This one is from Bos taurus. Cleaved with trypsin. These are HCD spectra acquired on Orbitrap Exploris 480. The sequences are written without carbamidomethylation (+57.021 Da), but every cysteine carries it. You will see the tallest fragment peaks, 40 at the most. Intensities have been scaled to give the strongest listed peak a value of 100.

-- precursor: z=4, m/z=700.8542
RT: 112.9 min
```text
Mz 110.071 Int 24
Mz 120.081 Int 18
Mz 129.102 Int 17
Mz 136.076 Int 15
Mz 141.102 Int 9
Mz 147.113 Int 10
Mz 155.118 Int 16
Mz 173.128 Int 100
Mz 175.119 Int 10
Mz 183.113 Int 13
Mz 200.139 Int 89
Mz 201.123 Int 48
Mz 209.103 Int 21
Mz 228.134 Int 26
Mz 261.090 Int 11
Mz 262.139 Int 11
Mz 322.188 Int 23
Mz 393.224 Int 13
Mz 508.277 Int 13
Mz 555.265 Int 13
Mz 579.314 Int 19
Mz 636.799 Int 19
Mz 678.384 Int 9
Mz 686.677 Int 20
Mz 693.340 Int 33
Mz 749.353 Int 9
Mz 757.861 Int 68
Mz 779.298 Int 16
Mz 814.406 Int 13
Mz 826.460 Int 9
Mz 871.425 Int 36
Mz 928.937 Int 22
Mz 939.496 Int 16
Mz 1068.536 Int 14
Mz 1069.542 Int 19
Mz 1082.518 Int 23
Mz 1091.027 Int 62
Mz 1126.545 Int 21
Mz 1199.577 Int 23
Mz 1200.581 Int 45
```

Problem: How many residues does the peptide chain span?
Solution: A total of 23 residues.

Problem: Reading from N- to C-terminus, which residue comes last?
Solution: It is arginine (R).

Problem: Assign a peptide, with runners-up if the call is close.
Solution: NIIAHAPNLDNIELYWNSYNNRR - very strong

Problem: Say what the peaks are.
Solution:
m/z 200.139: a2
m/z 757.861: y11(2+)
m/z 1091.027: y17(2+)
m/z 871.425: y13(2+)
m/z 693.340: y10(2+)
m/z 228.134: b2
m/z 110.071: imm(H)
m/z 322.188: int IAH
m/z 1082.518: y17-NH3(2+)
m/z 928.937: y14(2+)
m/z 1126.545: y18(2+)
m/z 209.103: int AH
m/z 636.799: y9(2+)
m/z 136.076: imm(Y)
m/z 393.224: int IAHA
m/z 814.406: y12(2+)
m/z 555.265: y8(2+)
m/z 175.119: y1
m/z 749.353: y11-NH3(2+)
Probably co-isolated: TVMENFVAFVDK/2 at m/z 700.35, with y1 147.113, b2 201.123, y2 262.139, y4 508.277, y5 579.314, y6 678.384, y8 939.496, y9 1068.536, y10 1199.577